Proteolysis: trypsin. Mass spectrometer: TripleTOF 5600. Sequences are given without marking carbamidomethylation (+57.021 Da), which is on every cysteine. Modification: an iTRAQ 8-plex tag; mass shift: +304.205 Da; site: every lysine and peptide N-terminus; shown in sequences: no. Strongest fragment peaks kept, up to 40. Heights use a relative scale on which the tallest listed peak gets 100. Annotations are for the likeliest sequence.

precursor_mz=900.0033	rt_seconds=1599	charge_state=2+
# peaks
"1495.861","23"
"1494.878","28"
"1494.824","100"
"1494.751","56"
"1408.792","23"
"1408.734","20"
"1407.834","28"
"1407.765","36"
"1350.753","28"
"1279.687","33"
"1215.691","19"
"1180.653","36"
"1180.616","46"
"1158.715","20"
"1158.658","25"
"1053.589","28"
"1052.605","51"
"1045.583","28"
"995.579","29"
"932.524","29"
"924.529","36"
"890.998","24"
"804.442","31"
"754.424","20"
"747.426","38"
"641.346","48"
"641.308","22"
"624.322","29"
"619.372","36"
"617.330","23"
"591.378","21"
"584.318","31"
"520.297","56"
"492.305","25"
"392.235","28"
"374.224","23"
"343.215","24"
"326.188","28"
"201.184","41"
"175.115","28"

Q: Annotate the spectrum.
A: 326.188 [y3-NH3], 343.215 [y3], 492.305 [a3], 520.297 [b3], 584.318 [y6], 591.378 [a4], 619.372 [b4], 624.322 [y7-NH3], 641.346 [y7], 747.426 [b5], 754.424 [y8], 804.442 [b6], 890.998 [precursor-H2O 2+], 924.529 [y10], 932.524 [b8], 995.579 [y11], 1045.583 [b9], 1052.605 [y12], 1158.658 [b10], 1180.653 [y13], 1215.691 [b11], 1279.687 [y14], 1350.753 [y15], 1407.765 [y16]

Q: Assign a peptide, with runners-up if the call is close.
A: SGAVQGAGLLGPGSPAR - 99%

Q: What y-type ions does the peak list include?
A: y3, y6, y7, y8, y10, y11, y12, y13, y14, y15 and y16.

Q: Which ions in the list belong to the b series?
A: b3, b4, b5, b6, b8, b9, b10 and b11.